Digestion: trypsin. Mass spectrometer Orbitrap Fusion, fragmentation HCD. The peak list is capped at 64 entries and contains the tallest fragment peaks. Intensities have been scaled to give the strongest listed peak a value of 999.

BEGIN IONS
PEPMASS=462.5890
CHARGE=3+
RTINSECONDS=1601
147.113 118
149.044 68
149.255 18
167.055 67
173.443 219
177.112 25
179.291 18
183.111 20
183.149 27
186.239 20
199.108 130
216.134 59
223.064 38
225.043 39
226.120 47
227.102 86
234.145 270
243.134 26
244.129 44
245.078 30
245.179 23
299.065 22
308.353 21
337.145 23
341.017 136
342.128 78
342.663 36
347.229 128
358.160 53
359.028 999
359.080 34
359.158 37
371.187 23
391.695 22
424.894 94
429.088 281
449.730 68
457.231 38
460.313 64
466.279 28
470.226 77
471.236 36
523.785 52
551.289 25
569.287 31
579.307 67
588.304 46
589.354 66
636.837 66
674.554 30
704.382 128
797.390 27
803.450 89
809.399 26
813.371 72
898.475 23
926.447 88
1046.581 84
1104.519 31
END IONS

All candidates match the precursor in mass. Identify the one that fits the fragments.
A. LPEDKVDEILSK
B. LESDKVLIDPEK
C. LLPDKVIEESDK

A
Per candidate, the matched b and y ions number 13 for A, 3 for B and 2 for C.

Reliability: secure
Marked peaks: 147.11 [y1 +K], 234.15 [y2 +S], 347.23 [y3 +L], 460.31 [y4 +I], 589.35 [y5 +E], 704.38 [y6 +D], 803.45 [y7 +V], 466.28 [y8++ +K], 1046.58 [y9 +D], 523.79 [y9++], 588.30 [y10++ +E], 636.84 [y11++ +P], 424.89 [y11+++], 926.45 [b8], 216.13 [y2-H2O], 579.31 [y10-H2O++], 183.15 [a2], 342.13 [int(PED)], 358.16 [int(DEI)], 457.23 [int(VDEI)], 470.23 [int(PEDK)]